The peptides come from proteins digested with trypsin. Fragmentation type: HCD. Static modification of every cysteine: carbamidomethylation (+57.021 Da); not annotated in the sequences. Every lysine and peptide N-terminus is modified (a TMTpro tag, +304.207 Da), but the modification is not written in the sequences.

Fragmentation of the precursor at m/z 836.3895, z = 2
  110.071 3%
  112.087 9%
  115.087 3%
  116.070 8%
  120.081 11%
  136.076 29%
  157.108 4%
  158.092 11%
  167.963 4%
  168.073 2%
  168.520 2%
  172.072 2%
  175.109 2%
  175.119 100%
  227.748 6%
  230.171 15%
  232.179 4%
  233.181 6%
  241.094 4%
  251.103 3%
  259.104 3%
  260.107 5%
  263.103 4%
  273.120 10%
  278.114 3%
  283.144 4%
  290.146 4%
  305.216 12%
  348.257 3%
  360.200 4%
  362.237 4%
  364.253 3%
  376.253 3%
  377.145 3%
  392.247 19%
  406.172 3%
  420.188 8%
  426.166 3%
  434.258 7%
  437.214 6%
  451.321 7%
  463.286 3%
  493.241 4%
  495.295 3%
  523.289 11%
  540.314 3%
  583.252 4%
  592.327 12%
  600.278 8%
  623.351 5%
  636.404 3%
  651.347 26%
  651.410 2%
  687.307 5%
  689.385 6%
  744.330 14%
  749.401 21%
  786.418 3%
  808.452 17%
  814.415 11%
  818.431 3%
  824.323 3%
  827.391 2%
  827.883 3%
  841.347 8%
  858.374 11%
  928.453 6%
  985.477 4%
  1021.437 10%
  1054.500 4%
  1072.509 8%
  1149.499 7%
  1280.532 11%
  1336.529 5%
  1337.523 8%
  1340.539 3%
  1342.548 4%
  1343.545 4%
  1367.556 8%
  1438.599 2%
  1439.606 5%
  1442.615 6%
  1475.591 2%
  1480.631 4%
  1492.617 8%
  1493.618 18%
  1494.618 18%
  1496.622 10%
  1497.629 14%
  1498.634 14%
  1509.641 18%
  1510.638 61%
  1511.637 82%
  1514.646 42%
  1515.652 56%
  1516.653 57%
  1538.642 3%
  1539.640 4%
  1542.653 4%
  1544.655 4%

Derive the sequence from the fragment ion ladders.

The precursor at m/z 836.3895 with charge 2+ has a neutral mass of 1670.764 Da.

y-ion series, C-terminus onward, starting at 19.018 (water plus a proton):
y1 175.119: +156.101 = R
y2 290.146: +115.027 = D
y3 437.214: +147.068 = F
y4 600.278: +163.064 = Y
y5 687.307: +87.029 = S
y6 744.330: +57.023 = G
y7 858.374: +114.044 = N
y8 1021.437: +163.063 = Y
y9 1149.499: +128.062 = Q
y10 1280.532: +131.033 = M
Difference between MH+ and the last y ion: 391.24 = S with the terminal +304.21

b-ion series, N-terminus onward, starting at 1.007 (a proton):
b1 392.247: +391.240 = S with the terminal +304.21
b2 523.289: +131.042 = M
b3 651.347: +128.058 = Q
b4 814.415: +163.068 = Y
b5 928.453: +114.038 = N
b6 985.477: +57.024 = G
b7 1072.509: +87.032 = S

Matched to SMQYNGSYFDR, 1670.768 Da calc.

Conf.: 99%
Ion assignments: y(1) (175.119), Imm-Y (136.076), b(3) (651.347), b(1) (392.247), y(6) (744.330), cleaved tag (305.216), Imm-F (120.081), b(2) (523.289), b(4) (814.415), y(10) (1280.532), y(7) (858.374), y(1)-NH3 (158.092), y(8) (1021.437), y(2)-NH3 (273.120), Imm-R-NH3 (112.087), y(7)-NH3 (841.347), b(7) (1072.509), y(4) (600.278), y(3)-NH3 (420.188), y(9) (1149.499), y(3) (437.214), b(5) (928.453), y(5) (687.307), a(3) (623.351), b(7)-H2O (1054.500), b(10)-NH3 (1480.631), y(2) (290.146), y(1)-H2O (157.108), b(6) (985.477), NGS-H2O internal (241.094), y(4)-NH3 (583.252), YFD internal (426.166), a(1) (364.253), a(2) (495.295), a(4) (786.418), prec-NH3^2 (827.883), NGS internal (259.104), QYN internal (406.172), prec-H2O^2 (827.391)